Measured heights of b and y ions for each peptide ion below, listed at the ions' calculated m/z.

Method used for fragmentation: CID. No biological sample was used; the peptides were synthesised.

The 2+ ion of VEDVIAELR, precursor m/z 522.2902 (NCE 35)
* 815.462=100% <y7>
* 601.367=91% <y5>
* 488.283=82% <y4>
* 443.214=44% <b4>
* 556.298=39% <b5>
* 229.118=31% <b2>
* 344.145=26% <b3>
* 417.246=24% <y3>
* 700.435=19% <y6>
* 288.203=15% <y2>
* 627.335=14% <b6>
* 756.377=10% <b7>
* 944.505=6% <y8>
* 869.461=5% <b8>
* 175.119=3% <y1>
* 472.756=2% <y8 2+>
* 408.235=1% <y7 2+>
* 301.187=1% <y5 2+>
* 350.721=1% <y6 2+>
* 244.645=1% <y4 2+>

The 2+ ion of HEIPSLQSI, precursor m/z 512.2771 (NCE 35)
* 446.730=100% <b8 2+>
* 805.420=84% <b7>
* 219.134=43% <y2>
* 644.361=39% <y6>
* 380.193=34% <b3>
* 677.362=27% <b6>
* 403.214=18% <b7 2+>
* 892.452=17% <b8>
* 347.193=13% <y3>
* 564.278=7% <b5>
* 339.184=5% <b6 2+>
* 267.109=3% <b2>
* 460.277=3% <y4>
* 477.246=1% <b4>
* 547.309=1% <y5>
* 757.445=1% <y7>
* 282.642=1% <b5 2+>
* 239.126=1% <b4 2+>
* 886.488=1% <y8>

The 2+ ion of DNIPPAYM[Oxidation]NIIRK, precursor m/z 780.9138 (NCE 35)
* 609.837=100% <y10 2+>
* 1218.666=18% <y10>
* 723.400=13% <y12 2+>
* 771.367=6% <b7>
* 1121.614=6% <y9>
* 666.379=4% <y11 2+>
* 537.267=2% <b5>
* 561.310=2% <y9 2+>
* 230.077=2% <b2>
* 953.524=2% <y7>
* 707.861=2% <b12 2+>
* 343.161=1% <b3>
* 643.425=1% <y5>
* 529.382=1% <y4>
* 790.460=1% <y6>
* 303.214=1% <y2>
* 1024.561=1% <y8>
* 1414.715=1% <b12>
* 1145.530=1% <b10>
* 440.214=1% <b4>
* 1258.614=1% <b11>
* 416.298=1% <y3>
* 512.784=1% <y8 2+>
* 608.304=1% <b6>
* 918.403=1% <b8>
* 477.266=1% <y7 2+>
* 1331.750=1% <y11>
* 1032.446=1% <b9>

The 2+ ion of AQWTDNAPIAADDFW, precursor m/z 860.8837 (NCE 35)
* 934.430=100% <y8>
* 997.474=50% <b9>
* 787.337=49% <b7>
* 724.294=49% <y6>
* 1139.548=27% <b11>
* 1068.511=24% <b10>
* 1005.468=24% <y9>
* 653.257=20% <y5>
* 716.300=13% <b6>
* 582.219=13% <y4>
* 1234.537=12% <y11>
* 1516.670=11% <b14>
* 1335.585=7% <y12>
* 1119.510=7% <y10>
* 1254.575=7% <b12>
* 1369.602=6% <b13>
* 487.230=5% <b4>
* 352.166=5% <y2>
* 602.257=5% <b5>
* 386.182=4% <b3>
* 837.378=3% <y7>
* 467.193=2% <y3>
* 884.390=1% <b8>
* 1521.664=1% <y13>

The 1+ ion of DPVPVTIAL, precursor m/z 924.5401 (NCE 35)
* 722.408=100% <b7>
* 793.445=80% <b8>
* 613.392=80% <y6>
* 508.277=26% <b5>
* 609.324=10% <b6>
* 312.155=5% <b3>
* 712.460=5% <y7>
* 409.208=3% <b4>
* 417.271=1% <y4>
* 809.513=1% <y8>
* 316.223=1% <y3>
* 516.339=1% <y5>

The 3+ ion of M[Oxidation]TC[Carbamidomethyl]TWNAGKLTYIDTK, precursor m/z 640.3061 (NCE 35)
* 835.914=100% <y14 2+>
* 836.379=100% <b14 2+>
* 533.726=47% <b9 2+>
* 755.899=44% <y13 2+>
* 612.335=36% <y11 2+>
* 248.160=31% <y2>
* 853.467=27% <y7>
* 740.383=26% <y6>
* 886.438=26% <y15 2+>
* 886.903=26% <b15 2+>
* 705.375=19% <y12 2+>
* 555.314=14% <y10 2+>
* 590.268=10% <b10 2+>
* 249.090=9% <b2>
* 778.865=8% <b13 2+>
* 476.271=7% <y4>
* 519.795=7% <y9 2+>
* 722.323=7% <b12 2+>
* 491.284=5% <y8 2+>
* 510.169=5% <b4>
* 1038.583=5% <y9>
* 696.248=4% <b5>
* 363.187=4% <y3>
* 409.121=4% <b3>
* 881.328=4% <b7>
* 1066.444=3% <b9>
* 938.349=3% <b8>
* 1179.529=2% <b10>
* 981.562=2% <y8>
* 1280.576=2% <b11>
* 427.237=1% <y7 2+>
* 370.695=1% <y6 2+>
* 320.171=1% <y5 2+>
* 639.335=1% <y5>
* 1109.620=1% <y10>
* 1223.663=1% <y11>
* 1443.640=1% <b12>

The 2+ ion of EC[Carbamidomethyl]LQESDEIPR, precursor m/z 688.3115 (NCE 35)
* 272.172=100% <y2>
* 845.400=62% <y7>
* 1086.543=60% <y9>
* 973.458=54% <y8>
* 716.357=49% <y6>
* 385.256=42% <y3>
* 514.298=33% <y4>
* 1104.451=30% <b9>
* 629.325=25% <y5>
* 660.266=17% <b5>
* 531.223=10% <b4>
* 487.233=8% <y8 2+>
* 747.298=8% <b6>
* 403.165=8% <b3>
* 423.204=7% <y7 2+>
* 623.790=7% <y10 2+>
* 290.081=6% <b2>
* 543.775=6% <y9 2+>
* 991.367=6% <b8>
* 862.325=5% <b7>
* 1201.504=5% <b10>
* 1246.573=4% <y10>
* 315.166=1% <y5 2+>

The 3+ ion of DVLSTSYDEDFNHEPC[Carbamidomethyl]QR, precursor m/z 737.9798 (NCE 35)
* 899.360=100% <y14 2+>
* 848.836=90% <y13 2+>
* 805.320=56% <y12 2+>
* 328.187=19% <b3>
* 723.789=14% <y11 2+>
* 762.318=10% <b13 2+>
* 215.103=10% <b2>
* 415.219=9% <b4>
* 603.298=6% <b6>
* 601.754=5% <y9 2+>
* 560.261=4% <y4>
* 413.685=3% <y6 2+>
* 881.389=3% <b8>
* 544.241=2% <y8 2+>
* 516.266=2% <b5>
* 470.706=2% <y7 2+>
* 766.362=2% <b7>
* 1010.431=1% <b9>
* 689.304=1% <y5>
* 1272.527=1% <b11>
* 826.362=1% <y6>
* 826.839=1% <b14 2+>
* 1019.410=1% <b17 2+>
* 955.381=1% <b16 2+>
* 940.405=1% <y7>
* 1125.458=1% <b10>
* 1087.474=1% <y8>
* 463.208=1% <y3>
* 1202.501=1% <y9>
* 303.178=1% <y2>
* 345.155=1% <y5 2+>
* 280.634=1% <y4 2+>
* 1696.666=1% <y13>
* 875.366=1% <b15 2+>

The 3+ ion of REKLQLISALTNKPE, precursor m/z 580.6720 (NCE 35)
* 748.451=100% <b13 2+>
* 859.452=59% <y8>
* 441.282=49% <b7 2+>
* 701.383=34% <y6>
* 245.113=30% <y2>
* 588.299=26% <y5>
* 520.317=21% <b9 2+>
* 772.420=19% <y7>
* 684.404=19% <b12 2+>
* 487.251=18% <y4>
* 384.740=16% <b6 2+>
* 627.382=13% <b11 2+>
* 655.389=11% <b5>
* 972.536=9% <y9>
* 768.473=9% <b6>
* 881.557=9% <b7>
* 484.798=8% <b8 2+>
* 414.246=8% <b3>
* 527.330=7% <b4>
* 373.208=5% <y3>
* 286.151=5% <b2>
* 1039.626=5% <b9>
* 1152.710=3% <b10>
* 328.198=2% <b5 2+>
* 244.129=2% <y4 2+>
* 968.589=2% <b8>
* 1085.620=2% <y10>
* 1253.758=2% <b11>
* 351.195=1% <y6 2+>
* 264.169=1% <b4 2+>
* 430.230=1% <y8 2+>
* 792.454=1% <y14 2+>
* 607.343=1% <y11 2+>
* 294.653=1% <y5 2+>
* 1367.801=1% <b12>
* 187.108=1% <y3 2+>
* 1213.679=1% <y11>
* 1326.763=1% <y12>

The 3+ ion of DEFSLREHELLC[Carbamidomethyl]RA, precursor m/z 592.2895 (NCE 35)
* 765.896=100% <y12 2+>
* 692.362=62% <y11 2+>
* 632.355=29% <y5>
* 572.257=25% <b9 2+>
* 519.271=19% <y4>
* 761.397=19% <y6>
* 628.799=19% <b10 2+>
* 507.736=16% <b8 2+>
* 648.846=14% <y10 2+>
* 245.077=11% <b2>
* 406.187=9% <y3>
* 449.732=7% <y7 2+>
* 685.341=6% <b11 2+>
* 877.405=4% <b7>
* 1014.464=3% <b8>
* 748.362=3% <b6>
* 392.145=2% <b3>
* 246.156=2% <y2>
* 479.177=2% <b4>
* 898.456=1% <y7>
* 765.356=1% <b12 2+>
* 830.417=1% <y13 2+>
* 843.407=1% <b13 2+>
* 260.139=1% <y4 2+>
* 1027.499=1% <y8>
* 381.202=1% <y6 2+>
* 1143.506=1% <b9>
* 439.206=1% <b7 2+>
* 1256.591=1% <b10>

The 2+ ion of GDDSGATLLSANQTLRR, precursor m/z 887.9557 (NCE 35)
* 744.418=100% <y14 2+>
* 801.932=81% <y15 2+>
* 1600.792=3% <b16>
* 586.349=2% <y10 2+>
* 700.902=2% <y13 2+>
* 636.873=2% <y11 2+>
* 945.522=2% <y8>
* 830.389=1% <b9>
* 859.445=1% <y16 2+>
* 672.391=1% <y12 2+>
* 787.453=1% <y6>
* 858.490=1% <y7>
* 529.807=1% <y9 2+>
* 1058.607=1% <y9>
* 673.410=1% <y5>
* 717.305=1% <b8>
* 1331.607=1% <b14>
* 545.352=1% <y4>
* 473.265=1% <y8 2+>
* 503.173=1% <b6>
* 432.136=1% <b5>
* 1230.560=1% <b13>
* 604.221=1% <b7>
* 331.220=1% <y2>
* 444.304=1% <y3>
* 917.421=1% <b10>
* 1602.856=1% <y15>
* 288.083=1% <b3>
* 375.115=1% <b4>
* 1272.738=1% <y11>
* 1171.691=1% <y10>
* 1102.501=1% <b12>
* 988.458=1% <b11>
* 1400.797=1% <y13>
* 1343.775=1% <y12>
* 1444.691=1% <b15>

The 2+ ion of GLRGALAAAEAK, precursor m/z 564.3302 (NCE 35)
* 910.510=100% <b10>
* 981.548=39% <b11>
* 218.150=32% <y2>
* 710.431=23% <b8>
* 781.468=21% <b9>
* 639.394=11% <b7>
* 455.759=11% <b10 2+>
* 801.446=9% <y9>
* 391.238=9% <b9 2+>
* 418.230=8% <y4>
* 489.267=7% <y5>
* 327.214=5% <b3>
* 355.719=4% <b8 2+>
* 347.193=4% <y3>
* 673.388=3% <y7>
* 479.277=3% <y10 2+>
* 491.277=2% <b11 2+>
* 568.357=1% <b6>
* 384.235=1% <b4>
* 744.425=1% <y8>
* 560.304=1% <y6>
* 171.113=1% <b2>
* 401.227=1% <y9 2+>
* 337.198=1% <y7 2+>

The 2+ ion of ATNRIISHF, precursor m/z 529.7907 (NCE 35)
* 447.251=100% <b8 2+>
* 669.404=44% <b6>
* 390.177=38% <y3>
* 756.436=28% <b7>
* 494.272=21% <y8 2+>
* 166.086=16% <y1>
* 893.495=15% <b8>
* 303.145=14% <y2>
* 503.261=11% <y4>
* 443.236=10% <b4>
* 556.320=6% <b5>
* 616.345=4% <y5>
* 173.092=2% <b2>
* 886.489=2% <y7>
* 252.134=1% <y4 2+>
* 335.206=1% <b6 2+>
* 772.446=1% <y6>
* 287.135=1% <b3>
* 222.122=1% <b4 2+>
* 987.537=1% <y8>